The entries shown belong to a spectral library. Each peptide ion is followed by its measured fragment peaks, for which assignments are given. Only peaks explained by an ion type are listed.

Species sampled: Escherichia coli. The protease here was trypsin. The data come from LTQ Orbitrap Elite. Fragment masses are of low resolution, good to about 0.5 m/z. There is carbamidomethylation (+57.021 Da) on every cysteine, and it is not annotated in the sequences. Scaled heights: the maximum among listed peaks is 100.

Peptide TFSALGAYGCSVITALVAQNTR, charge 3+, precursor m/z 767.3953
502.25, 16 [b5-H2O]
518.40, 16 [y4]
520.38, 25 [b5]
589.28, 52 [y5]
688.31, 16 [y6]
717.05, 15 [y13^2+]
741.48, 33 [b15-H2O^2+]
750.50, 16 [b15^2+]
793.48, 19 [b8-H2O]
806.99, 39 [b16^2+]
811.48, 35 [b8]
856.65, 100 [b17^2+]
872.48, 24 [y8]
882.83, 53 [b18-H2O^2+ or y17-NH3^2+]
891.00, 19 [y17^2+]
891.97, 24 [b18^2+]
1027.00, 18 [y20^2+]
1063.84, 24 [b21^2+]
Confidence in the match: 99%